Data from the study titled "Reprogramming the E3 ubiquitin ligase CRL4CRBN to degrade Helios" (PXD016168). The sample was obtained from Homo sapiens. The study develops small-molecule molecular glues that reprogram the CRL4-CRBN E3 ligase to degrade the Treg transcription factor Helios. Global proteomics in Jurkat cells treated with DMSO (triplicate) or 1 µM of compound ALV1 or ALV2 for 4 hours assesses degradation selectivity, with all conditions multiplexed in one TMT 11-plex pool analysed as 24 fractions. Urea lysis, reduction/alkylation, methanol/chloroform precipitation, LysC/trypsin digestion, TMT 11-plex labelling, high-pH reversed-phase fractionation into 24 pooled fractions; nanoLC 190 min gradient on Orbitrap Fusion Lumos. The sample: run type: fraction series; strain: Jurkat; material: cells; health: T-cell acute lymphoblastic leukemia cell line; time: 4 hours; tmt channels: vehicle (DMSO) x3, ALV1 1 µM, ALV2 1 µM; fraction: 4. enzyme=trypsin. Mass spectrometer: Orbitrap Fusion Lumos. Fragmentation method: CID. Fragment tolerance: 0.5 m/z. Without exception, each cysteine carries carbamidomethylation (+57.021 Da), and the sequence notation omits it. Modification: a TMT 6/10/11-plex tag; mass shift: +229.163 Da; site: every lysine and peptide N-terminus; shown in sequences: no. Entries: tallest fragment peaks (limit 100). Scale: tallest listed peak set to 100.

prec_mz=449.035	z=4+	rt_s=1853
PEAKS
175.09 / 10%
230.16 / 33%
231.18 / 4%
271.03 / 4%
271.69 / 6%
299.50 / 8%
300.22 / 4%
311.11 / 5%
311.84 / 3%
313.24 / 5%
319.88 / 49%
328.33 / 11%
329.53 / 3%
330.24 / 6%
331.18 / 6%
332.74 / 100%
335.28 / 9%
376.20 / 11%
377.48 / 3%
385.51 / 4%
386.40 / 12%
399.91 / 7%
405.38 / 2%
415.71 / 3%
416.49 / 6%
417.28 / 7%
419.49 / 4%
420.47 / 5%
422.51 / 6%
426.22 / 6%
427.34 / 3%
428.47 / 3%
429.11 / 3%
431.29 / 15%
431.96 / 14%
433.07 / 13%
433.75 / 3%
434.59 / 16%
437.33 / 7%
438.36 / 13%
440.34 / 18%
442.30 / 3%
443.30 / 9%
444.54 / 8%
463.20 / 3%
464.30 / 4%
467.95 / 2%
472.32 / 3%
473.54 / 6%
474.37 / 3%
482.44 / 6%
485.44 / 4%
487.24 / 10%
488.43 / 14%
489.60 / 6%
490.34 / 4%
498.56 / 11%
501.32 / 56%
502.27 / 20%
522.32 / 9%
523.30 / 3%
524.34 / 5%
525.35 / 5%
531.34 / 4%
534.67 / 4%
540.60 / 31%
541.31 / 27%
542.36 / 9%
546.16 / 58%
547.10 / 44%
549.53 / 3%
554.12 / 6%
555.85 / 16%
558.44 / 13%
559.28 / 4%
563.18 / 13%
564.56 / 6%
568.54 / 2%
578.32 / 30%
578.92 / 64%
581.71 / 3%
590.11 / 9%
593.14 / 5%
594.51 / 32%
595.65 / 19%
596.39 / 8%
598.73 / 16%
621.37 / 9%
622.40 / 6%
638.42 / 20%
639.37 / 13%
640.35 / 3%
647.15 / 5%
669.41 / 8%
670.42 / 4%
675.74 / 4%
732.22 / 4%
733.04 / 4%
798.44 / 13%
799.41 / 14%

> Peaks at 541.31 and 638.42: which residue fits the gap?
The observed gap, 97.11, agrees with the residue mass of proline (P), 97.05.

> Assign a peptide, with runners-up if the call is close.
TLGPAEKPPLRR (confidence 0.99)

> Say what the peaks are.
175.09 is y1; 541.31 is y4; 638.42 is y5; 319.88 is y5(2+); 498.56 is y6(2+); 332.74 is y6(3+); 563.18 is y7(2+); 598.73 is y8(2+); 431.96 is y9(3+); 501.32 is b3; 669.41 is b5; 798.44 is b6; 578.32 is b7(2+); 540.60 is b11(3+); 621.37 is y5-17; 502.27 is b3 isotope; 542.36 is y4 isotope; 670.42 is b5 isotope

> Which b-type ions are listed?
b3, b5, b6, b7 and b11.

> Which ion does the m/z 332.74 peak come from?
The peak at m/z 332.74 is y6(3+): the last 6 residues (KPPLRR), charge 3+.